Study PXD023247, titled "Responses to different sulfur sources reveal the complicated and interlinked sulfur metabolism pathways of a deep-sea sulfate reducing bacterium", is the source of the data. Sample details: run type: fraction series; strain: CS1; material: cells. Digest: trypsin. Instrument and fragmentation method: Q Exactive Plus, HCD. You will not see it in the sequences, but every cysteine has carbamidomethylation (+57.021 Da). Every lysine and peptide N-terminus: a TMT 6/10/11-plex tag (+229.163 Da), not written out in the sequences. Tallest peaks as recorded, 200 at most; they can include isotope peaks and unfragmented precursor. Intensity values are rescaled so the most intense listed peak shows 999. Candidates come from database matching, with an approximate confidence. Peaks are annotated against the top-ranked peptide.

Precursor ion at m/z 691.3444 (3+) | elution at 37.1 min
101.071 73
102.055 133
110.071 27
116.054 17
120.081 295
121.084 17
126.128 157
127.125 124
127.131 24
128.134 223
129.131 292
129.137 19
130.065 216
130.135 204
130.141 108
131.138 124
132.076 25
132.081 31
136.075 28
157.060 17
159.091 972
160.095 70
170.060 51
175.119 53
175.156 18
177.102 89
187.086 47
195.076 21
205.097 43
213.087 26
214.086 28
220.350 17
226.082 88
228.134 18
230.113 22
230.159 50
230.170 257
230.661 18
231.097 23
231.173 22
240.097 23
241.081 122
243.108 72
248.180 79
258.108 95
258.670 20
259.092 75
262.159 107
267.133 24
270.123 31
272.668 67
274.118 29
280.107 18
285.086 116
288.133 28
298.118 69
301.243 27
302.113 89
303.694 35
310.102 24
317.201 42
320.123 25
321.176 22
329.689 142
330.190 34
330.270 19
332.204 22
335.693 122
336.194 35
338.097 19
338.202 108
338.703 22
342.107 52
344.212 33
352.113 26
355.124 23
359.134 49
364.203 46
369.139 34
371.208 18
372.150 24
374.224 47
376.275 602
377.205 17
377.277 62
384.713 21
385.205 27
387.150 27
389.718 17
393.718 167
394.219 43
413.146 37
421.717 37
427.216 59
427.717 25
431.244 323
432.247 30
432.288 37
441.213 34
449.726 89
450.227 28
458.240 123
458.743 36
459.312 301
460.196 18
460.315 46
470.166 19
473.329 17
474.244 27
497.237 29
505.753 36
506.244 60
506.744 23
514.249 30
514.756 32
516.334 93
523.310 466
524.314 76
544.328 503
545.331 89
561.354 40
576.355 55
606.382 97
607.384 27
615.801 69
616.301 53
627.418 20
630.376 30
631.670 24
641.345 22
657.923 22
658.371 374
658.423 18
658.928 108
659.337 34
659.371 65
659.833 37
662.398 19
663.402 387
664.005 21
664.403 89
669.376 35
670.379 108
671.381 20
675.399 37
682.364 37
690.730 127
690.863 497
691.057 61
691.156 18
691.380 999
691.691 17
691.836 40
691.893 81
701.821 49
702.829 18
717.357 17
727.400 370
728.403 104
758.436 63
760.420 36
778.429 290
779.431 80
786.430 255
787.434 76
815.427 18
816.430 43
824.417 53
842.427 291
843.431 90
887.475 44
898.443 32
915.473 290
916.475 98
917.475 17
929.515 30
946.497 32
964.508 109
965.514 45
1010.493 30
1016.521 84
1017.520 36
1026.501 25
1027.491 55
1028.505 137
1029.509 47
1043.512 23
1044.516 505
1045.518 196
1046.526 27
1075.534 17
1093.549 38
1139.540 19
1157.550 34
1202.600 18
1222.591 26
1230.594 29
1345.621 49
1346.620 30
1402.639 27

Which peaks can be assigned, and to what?
159.09 = imm W | 376.28 = y1 | 1044.52 = b8 | 544.33 = b4 | 523.31 = y2 | 663.40 = y4-CH4SO | 658.37 = b5 | 727.40 = y4 | 431.24 = b3 | 459.31 = y2-CH4SO | 120.08 = imm F | 129.13 = tag reporter | 842.43 = y5 | 915.47 = b7 | 778.43 = y5-CH4SO | 230.17 = intact tag | 786.43 = b6 | 128.13 = tag reporter | 130.14 = tag reporter | 1045.52 = b8 isotope | 126.13 = tag reporter | 1028.51 = y6 | 102.06 = imm E | 127.13 = tag reporter | 131.14 = tag reporter | 241.08 = internal EE-H2O | 335.69 = y3++ | 964.51 = y6-CH4SO | 130.14 = tag reporter | 670.38 = y3 | 262.16 = y2++ | 728.40 = y4 isotope | 916.48 = b7 isotope | 606.38 = y3-CH4SO | 258.11 = internal QE | 516.33 = a4 | 843.43 = y5 isotope | 664.40 = y4-CH4SO isotope | 302.11 = internal WD | 177.10 = internal GF-CO | 545.33 = b4 isotope | 1016.52 = a8 | 779.43 = y5-CH4SO isotope | 524.31 = y2 isotope | 787.43 = b6 isotope | 259.09 = internal EE | 101.07 = imm Q | 243.11 = internal NQ | 160.10 = imm W isotope | 758.44 = a6 | 377.28 = y1 isotope | 506.24 = y6-NH3++ | 1027.49 = b8-NH3 | 824.42 = y5-H2O | 230.16 = y2-CH4SO++ | 359.13 = internal WDG | 1345.62 = b10 | 374.22 = b2 | 1029.51 = y6 isotope | 364.20 = y4++ | 460.32 = y2-CH4SO isotope | 965.51 = y6-CH4SO isotope | 887.48 = a7 | 205.10 = internal GF | 317.20 = b1 | 1093.55 = y7-CH4SO | 421.72 = y5++ | 505.75 = y6-H2O++ | 1017.52 = a8 isotope | 303.69 = y3-CH4SO++ | 336.19 = y3++ isotope | 1157.55 = y7 | 369.14 = internal QEE-H2O | 898.44 = b7-NH3 | 514.76 = y6++ | 432.25 = b3 isotope | 630.38 = a5 | 1010.49 = y6-H2O | 1346.62 = b10 isotope | 274.12 = internal WD-CO | 1230.59 = b9 | 1402.64 = b11 | 607.38 = y3-CH4SO isotope | 1046.53 = b8 2nd isotope | 387.15 = internal QEE | 1222.59 = y8-CH4SO | 320.12 = internal DGF | 1026.50 = b8-H2O | 127.13 = tag reporter | 372.15 = internal NQE | 231.10 = internal EE-CO | 240.10 = internal QE-H2O | 506.74 = y6-NH3++ isotope | 332.20 = y4-CH4SO++ | 231.17 = intact tag isotope | 230.11 = internal QE-CO | 641.35 = b5-NH3 | 671.38 = y3 isotope | 1139.54 = y7-H2O | 129.14 = tag reporter | 1202.60 = a9 | 228.13 = internal LN | 230.66 = y2-CH4SO++ isotope | 389.72 = y5-CH4SO++ | 917.48 = b7 2nd isotope | 121.08 = imm F isotope

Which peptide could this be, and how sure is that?
SGGLNQEEWDGFM(+15.99)K
P(correct): 99%

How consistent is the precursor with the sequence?
From the calculated m/z, 691.3435, an error of +1.3 ppm follows.

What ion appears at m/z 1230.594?
The ion b9 gives the peak at m/z 1230.594; it corresponds to the first 9 residues (SGGLNQEEW), charge 1+.